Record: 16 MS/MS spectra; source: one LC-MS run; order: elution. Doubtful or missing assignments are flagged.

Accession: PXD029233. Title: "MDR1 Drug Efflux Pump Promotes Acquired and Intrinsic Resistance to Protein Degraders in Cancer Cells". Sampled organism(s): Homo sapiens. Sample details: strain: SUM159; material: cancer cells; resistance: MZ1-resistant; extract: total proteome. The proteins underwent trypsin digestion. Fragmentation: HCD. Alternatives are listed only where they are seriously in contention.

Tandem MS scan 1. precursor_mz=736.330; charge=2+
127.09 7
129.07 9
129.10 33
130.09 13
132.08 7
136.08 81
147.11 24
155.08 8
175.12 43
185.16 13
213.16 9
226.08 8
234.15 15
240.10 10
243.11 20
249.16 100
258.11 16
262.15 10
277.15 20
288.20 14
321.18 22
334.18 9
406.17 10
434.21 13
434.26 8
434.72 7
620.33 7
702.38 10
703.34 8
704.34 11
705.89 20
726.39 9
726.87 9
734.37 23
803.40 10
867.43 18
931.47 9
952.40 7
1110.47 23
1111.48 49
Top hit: NQYIDLM[+15.9949]NQC[+57.0215]R with an M+1 precursor
Confidence: 0.50
Other candidates: another sequence or form (prob. 0.50)
Observed mass: 1470.645 Da (M+1 peak)
Assignments:
immonium Y: 136.08
y1: 175.12
b2-NH3: 226.08
b2: 243.11
b3: 406.17
y7: 952.40

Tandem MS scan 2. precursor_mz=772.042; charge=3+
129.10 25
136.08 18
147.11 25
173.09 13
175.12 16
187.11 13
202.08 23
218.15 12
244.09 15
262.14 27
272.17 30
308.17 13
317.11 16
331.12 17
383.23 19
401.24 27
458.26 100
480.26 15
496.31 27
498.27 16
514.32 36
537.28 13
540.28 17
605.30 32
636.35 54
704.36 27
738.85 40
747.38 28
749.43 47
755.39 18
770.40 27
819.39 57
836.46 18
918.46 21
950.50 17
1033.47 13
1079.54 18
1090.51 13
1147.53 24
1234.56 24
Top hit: TAVHAGVISNESGGDVDVM[+15.9949]PVDK with an M+1 precursor
Confidence: 0.99
Theoretical neutral mass: 2312.0954 Da; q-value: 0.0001; Protein's organism: Homo sapiens; Observed mass: 2313.104 Da (M+1 peak)
Assignments:
y1-H2O: 129.10
y1: 147.11
b2: 173.09
internal SN: 202.08
internal NE: 244.09
y2: 262.14
internal AVH: 308.17
internal SGGD: 317.11
internal SNE: 331.12
y4: 458.26
b5: 480.26
b6: 537.28
b11^2: 540.28
y5: 605.30
b7: 636.35
y6: 704.36
b16-H2O^2: 738.85
b8: 749.43
y7-CH4SO: 755.39
y7: 819.39
b9: 836.46
y8: 918.46
b10: 950.50
b11: 1079.54
y10: 1090.51
y11: 1147.53
y12: 1234.56

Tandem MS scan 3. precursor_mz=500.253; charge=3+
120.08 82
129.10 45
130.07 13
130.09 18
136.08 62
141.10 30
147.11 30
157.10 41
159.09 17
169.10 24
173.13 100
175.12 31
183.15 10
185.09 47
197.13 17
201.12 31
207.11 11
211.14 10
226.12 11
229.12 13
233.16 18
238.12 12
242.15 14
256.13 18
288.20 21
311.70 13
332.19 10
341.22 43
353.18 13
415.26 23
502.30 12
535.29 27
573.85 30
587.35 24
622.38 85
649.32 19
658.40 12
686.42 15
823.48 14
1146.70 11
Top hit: TVFSDYLHPQYK with an M+1 precursor
Confidence: 0.60
Other candidates: another sequence or form (prob. 0.40)
Observed mass: 1497.737 Da (M+1 peak)
Assignments:
immonium F: 120.08
y1-H2O: 129.10
y1-NH3: 130.09
immonium Y: 136.08
y1: 147.11
a2: 173.13
b2: 201.12
y4: 535.29
y10^2: 649.32

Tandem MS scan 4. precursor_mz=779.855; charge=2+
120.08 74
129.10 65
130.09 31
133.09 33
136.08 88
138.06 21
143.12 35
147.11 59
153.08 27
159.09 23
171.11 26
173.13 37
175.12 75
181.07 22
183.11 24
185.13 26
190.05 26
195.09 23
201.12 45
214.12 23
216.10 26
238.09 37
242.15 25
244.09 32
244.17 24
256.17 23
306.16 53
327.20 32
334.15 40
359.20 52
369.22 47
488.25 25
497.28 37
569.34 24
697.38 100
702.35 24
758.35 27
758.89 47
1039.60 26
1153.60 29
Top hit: unassigned
Observed mass: 1557.695 Da

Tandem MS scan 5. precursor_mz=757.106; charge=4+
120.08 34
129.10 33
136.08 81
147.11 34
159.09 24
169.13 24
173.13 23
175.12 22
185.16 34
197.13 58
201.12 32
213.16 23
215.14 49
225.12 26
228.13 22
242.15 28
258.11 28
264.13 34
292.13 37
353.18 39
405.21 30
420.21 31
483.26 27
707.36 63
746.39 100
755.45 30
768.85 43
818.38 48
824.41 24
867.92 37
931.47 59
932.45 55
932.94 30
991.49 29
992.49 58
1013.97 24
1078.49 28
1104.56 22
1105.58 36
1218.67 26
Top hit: ELQQELQEYEVVTESEKRDENWDK with an M+1 precursor
Confidence: 0.65
Other candidates: ELQQ[+0.9840]ELQEYEVVTESEKRDENWDK (prob. 0.10); ELQQELQ[+0.9840]EYEVVTESEKRDENWDK (prob. 0.10)
Protein's organism: Homo sapiens; Observed mass: 3024.395 Da (M+1 peak)
Assignments (top candidate):
y1-H2O: 129.10
immonium Y: 136.08
y1: 147.11
immonium W: 159.09
a2: 215.14
b2-H2O: 225.12
b3-H2O: 353.18
y12^2: 768.85
y13^2: 818.38
y14^2: 867.92
y16^2: 1013.97
y17^2: 1078.49

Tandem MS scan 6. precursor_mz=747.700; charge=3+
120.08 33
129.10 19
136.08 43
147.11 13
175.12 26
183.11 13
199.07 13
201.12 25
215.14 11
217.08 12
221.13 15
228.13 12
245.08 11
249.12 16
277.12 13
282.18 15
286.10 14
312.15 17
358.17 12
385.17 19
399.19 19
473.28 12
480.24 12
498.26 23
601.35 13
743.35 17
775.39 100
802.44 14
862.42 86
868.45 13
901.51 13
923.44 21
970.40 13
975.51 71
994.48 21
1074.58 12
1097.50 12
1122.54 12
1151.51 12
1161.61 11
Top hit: ERLM[+15.9949]NDFSAALN[+0.9840]NFQAVQR
Confidence: 0.30
Other candidates: ERLM[+15.9949]NDFSAALNN[+0.9840]FQAVQR (prob. 0.20); ERLM[+15.9949]NDFSAALNNFQAVQR with an M+1 precursor (prob. 0.15); another sequence or form (prob. 0.35)
Observed mass: 2240.078 Da
Assignments (top candidate):
immonium F: 120.08
y1: 175.12
y4: 473.28
y5: 601.35
b10: 1151.51
y10: 1161.61

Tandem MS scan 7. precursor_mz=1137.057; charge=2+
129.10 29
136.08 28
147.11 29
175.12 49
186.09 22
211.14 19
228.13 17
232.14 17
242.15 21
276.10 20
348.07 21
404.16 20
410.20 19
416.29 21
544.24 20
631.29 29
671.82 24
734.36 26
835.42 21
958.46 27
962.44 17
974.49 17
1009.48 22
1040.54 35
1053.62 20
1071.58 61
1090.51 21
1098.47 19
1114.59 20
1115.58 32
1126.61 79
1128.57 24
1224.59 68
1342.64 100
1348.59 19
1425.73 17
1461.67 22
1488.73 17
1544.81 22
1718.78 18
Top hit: unassigned
Observed mass: 2272.099 Da

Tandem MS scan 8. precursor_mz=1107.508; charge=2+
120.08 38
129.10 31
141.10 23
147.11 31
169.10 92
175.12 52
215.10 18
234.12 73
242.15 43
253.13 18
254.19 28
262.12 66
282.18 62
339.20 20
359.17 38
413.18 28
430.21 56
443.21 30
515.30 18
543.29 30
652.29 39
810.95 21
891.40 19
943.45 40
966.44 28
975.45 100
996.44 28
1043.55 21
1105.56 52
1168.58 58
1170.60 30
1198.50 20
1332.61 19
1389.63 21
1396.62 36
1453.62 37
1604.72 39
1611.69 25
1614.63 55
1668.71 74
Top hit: NFPAIGGTGPTSDTGWGC[+57.0215]M[+15.9949]LR with an M+3 precursor
Confidence: 0.99
Theoretical neutral mass: 2209.9885 Da; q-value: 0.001; Protein's organism: Homo sapiens; Observed mass: 2213.001 Da (M+3 peak)
Assignments:
immonium F: 120.08
internal PA-CO: 141.10
internal PA: 169.10
y1: 175.12
a2: 234.12
internal AIG: 242.15
b2: 262.12
internal PAI: 282.18
internal PAIG: 339.20
b3: 359.17
b4-NH3: 413.18
b4: 430.21
b5: 543.29
y5: 652.29
y17^2: 891.40
y19-CH4SO^2: 943.45
y19-H2O^2: 966.44
y19^2: 975.45
y8: 996.44
y10: 1198.50
y12-CH4SO: 1332.61
y13-CH4SO: 1389.63
y13: 1453.62
y16-CH4SO: 1604.72
y15: 1611.69
y16: 1668.71

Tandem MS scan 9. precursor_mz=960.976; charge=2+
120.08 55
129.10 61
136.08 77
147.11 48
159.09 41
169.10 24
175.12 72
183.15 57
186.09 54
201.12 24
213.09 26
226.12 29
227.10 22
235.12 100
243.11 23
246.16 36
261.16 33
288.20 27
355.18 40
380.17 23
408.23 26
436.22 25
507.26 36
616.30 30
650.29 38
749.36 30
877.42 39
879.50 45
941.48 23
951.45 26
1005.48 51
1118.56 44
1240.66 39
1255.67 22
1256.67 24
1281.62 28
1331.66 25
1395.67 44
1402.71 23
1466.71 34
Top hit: NAGPIANYLQQVM[+15.9949]QEAR with an M+2 precursor
Confidence: 0.99
Theoretical neutral mass: 1917.9367 Da; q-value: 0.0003; Protein's organism: Homo sapiens; Observed mass: 1919.937 Da (M+2 peak)
Assignments:
immonium Y: 136.08
y1: 175.12
b2: 186.09
internal AGP: 226.12
b3: 243.11
y2: 246.16
b5-NH3: 436.22
b6-NH3: 507.26
y5: 650.29
y6: 749.36
y7: 877.42
y8-CH4SO: 941.48
parent-NH3^2: 951.45
y8: 1005.48
y9: 1118.56
y10: 1281.62
y11-CH4SO: 1331.66
y11: 1395.67
y12-CH4SO: 1402.71
y12: 1466.71

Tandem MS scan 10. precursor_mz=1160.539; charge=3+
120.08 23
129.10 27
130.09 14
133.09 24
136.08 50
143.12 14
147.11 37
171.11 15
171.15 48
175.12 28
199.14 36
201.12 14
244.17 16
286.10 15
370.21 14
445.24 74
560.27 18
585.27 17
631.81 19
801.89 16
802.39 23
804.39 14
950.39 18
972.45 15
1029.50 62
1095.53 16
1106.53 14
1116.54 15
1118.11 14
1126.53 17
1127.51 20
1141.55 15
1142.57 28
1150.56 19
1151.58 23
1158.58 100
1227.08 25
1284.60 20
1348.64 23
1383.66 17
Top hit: VASFC[+57.0215]TLTDM[+15.9949]QHGQDLEGAQELPLC[+57.0215]VDPGSGK with an M+3 precursor
Confidence: 0.55
Other candidates: another sequence or form (prob. 0.45)
Observed mass: 3478.595 Da (M+3 peak)
Assignments:
immonium F: 120.08
y1-H2O: 129.10
y1-NH3: 130.09
a2: 143.12
y1: 147.11
b2: 171.11
y5: 445.24
y6: 560.27
internal PLC[+57.0215]VD: 585.27
y10: 1029.50

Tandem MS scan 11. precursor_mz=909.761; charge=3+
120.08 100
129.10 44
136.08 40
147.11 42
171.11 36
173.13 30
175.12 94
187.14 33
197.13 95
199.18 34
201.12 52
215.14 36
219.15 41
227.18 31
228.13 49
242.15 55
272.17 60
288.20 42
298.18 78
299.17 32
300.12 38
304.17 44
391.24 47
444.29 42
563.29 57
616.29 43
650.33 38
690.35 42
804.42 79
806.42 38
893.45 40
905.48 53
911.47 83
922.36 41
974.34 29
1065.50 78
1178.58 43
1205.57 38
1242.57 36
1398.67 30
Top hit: AESIDC[+57.0215]M[+15.9949]VPVTESLLC[+57.0215]TGSTDGVIR with an M+1 precursor
Confidence: 0.90
Theoretical neutral mass: 2725.2609 Da; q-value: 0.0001; Protein's organism: Homo sapiens; Observed mass: 2726.261 Da (M+1 peak)
Assignments:
y1: 175.12
y2: 288.20
internal PVT: 298.18
y4: 444.29
y8: 804.42
y9: 905.48
b8: 922.36
y10: 1065.50
y11: 1178.58

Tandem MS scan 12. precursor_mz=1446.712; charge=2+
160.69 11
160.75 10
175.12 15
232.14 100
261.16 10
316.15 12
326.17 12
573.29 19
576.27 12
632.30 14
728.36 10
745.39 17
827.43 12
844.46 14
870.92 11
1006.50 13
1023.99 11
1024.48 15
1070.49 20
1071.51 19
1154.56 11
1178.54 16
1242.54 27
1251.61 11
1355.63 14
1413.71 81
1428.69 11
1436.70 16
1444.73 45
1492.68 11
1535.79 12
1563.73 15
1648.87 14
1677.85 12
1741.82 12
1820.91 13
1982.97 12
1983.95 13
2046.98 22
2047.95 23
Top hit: LFENQLVGPESIAHIGDVM[+15.9949]FTGTADGR with an M+2 precursor
Confidence: 0.90
Theoretical neutral mass: 2889.3967 Da; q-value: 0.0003; Protein's organism: Homo sapiens; Observed mass: 2891.409 Da (M+2 peak)
Assignments:
y1: 175.12
y2: 232.14
b2: 261.16
y6: 576.27
b5: 632.30
b6-NH3: 728.36
b6: 745.39
b7-NH3: 827.43
b7: 844.46
y10-CH4SO: 1006.50
y20^2: 1023.99
y20^2 isotope: 1024.48
y10: 1070.49
y12-CH4SO: 1178.54
y12: 1242.54
y13: 1355.63
parent-CH4SO^2: 1413.71
y14-CH4SO: 1428.69
parent-H2O^2: 1436.70
y14: 1492.68
b14: 1535.79
y15: 1563.73
b15: 1648.87
b17: 1820.91
y20: 2046.98

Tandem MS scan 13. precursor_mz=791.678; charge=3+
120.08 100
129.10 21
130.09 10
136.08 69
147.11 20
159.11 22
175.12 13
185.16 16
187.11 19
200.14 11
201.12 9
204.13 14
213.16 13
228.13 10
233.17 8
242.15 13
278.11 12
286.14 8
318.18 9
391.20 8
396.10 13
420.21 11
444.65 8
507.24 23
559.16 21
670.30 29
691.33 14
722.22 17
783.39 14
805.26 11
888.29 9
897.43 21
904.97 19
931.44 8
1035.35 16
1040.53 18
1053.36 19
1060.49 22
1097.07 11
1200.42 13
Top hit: C[+39.9949]HDYYTTEFLYNLYSSEGK
Confidence: 0.70
Other candidates: another sequence or form (prob. 0.30)
Observed mass: 2372.012 Da
Assignments:
immonium F: 120.08
y1-H2O: 129.10
y1-NH3: 130.09
immonium Y: 136.08
y1: 147.11
y2-NH3: 187.11
internal NL-CO: 200.14
y2: 204.13
internal NL: 228.13
internal YN: 278.11
internal LYN: 391.20
b3: 396.10
y4: 420.21
y5: 507.24
b4: 559.16
y6: 670.30
b5: 722.22
y7: 783.39
b6-H2O: 805.26
y8: 897.43
b8-H2O: 1035.35
b8: 1053.36
y9: 1060.49
b9: 1200.42

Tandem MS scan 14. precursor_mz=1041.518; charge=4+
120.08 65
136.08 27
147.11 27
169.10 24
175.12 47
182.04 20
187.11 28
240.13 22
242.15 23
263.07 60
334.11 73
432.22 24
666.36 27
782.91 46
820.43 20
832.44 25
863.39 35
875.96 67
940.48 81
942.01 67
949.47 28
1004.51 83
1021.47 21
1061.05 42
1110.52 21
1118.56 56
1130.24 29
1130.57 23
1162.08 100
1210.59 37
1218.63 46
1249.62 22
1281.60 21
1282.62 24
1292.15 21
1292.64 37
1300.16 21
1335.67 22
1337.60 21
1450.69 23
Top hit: VSADGSQEPTHDILQM[+15.9949]LSDLQESVASSRPQEVSAYLTR with an M+2 precursor
Confidence: 0.90
Theoretical neutral mass: 4159.9968 Da; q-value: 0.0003; Protein's organism: Homo sapiens; Observed mass: 4162.043 Da (M+2 peak)
Assignments:
immonium Y: 136.08
b2-H2O: 169.10
y1: 175.12
b2: 187.11
b3-H2O: 240.13
internal LQ: 242.15
y14^2: 782.91
y15^2: 832.44
b16^2: 863.39
y16^2: 875.96
y17^2: 940.48
y18^2: 1004.51
y19^2: 1061.05
y20^2: 1118.56
y21^2: 1162.08
y22^2: 1218.63
y23^2: 1292.15
y23^2 isotope: 1292.64
b13: 1337.60
b14: 1450.69

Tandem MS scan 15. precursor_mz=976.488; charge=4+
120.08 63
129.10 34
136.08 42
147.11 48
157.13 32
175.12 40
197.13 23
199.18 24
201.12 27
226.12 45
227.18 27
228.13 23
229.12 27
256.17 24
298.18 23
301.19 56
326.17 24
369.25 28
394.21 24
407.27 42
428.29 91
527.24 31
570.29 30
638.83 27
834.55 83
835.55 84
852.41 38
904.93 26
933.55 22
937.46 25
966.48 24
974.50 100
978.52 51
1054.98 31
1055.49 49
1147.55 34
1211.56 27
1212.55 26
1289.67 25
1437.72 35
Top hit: ALPQSVDPLDIETVEAINWGLDSYSHKEDASAFPGK with an M+3 precursor
Confidence: 0.55
Other candidates: another sequence or form (prob. 0.45)
Observed mass: 3901.923 Da (M+3 peak)
Assignments:
immonium F: 120.08
y1-H2O: 129.10
immonium Y: 136.08
y1: 147.11
a2: 157.13
y3: 301.19
internal DPL: 326.17
internal PQSVD: 527.24
y17^2: 904.93
y19^2: 1054.98
y19^2 isotope: 1055.49
y22^2: 1211.56

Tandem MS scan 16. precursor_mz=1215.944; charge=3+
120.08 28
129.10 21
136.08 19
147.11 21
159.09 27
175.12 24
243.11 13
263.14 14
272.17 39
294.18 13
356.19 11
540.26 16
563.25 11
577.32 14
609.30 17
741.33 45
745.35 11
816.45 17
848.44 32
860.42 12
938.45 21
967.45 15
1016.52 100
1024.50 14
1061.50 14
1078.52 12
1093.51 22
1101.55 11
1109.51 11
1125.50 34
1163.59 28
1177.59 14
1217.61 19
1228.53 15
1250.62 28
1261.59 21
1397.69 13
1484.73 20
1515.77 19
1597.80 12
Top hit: KLSGTESISENDPFWNQLLSFSFPAPTSSSELK with an M+2 precursor
Confidence: 0.85
Other candidates: another sequence or form (prob. 0.15)
Theoretical neutral mass: 3642.7730 Da; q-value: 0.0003; Protein's organism: Homo sapiens; Observed mass: 3644.810 Da (M+2 peak)
Assignments:
immonium F: 120.08
y1-H2O: 129.10
y1: 147.11
immonium W: 159.09
internal NQ: 243.11
internal NQL: 356.19
b8: 816.45
y8: 848.44
b17^2: 967.45
y10: 1016.52
y11: 1163.59
y12: 1250.62
b12: 1261.59
y13: 1397.69
y14: 1484.73
y15: 1597.80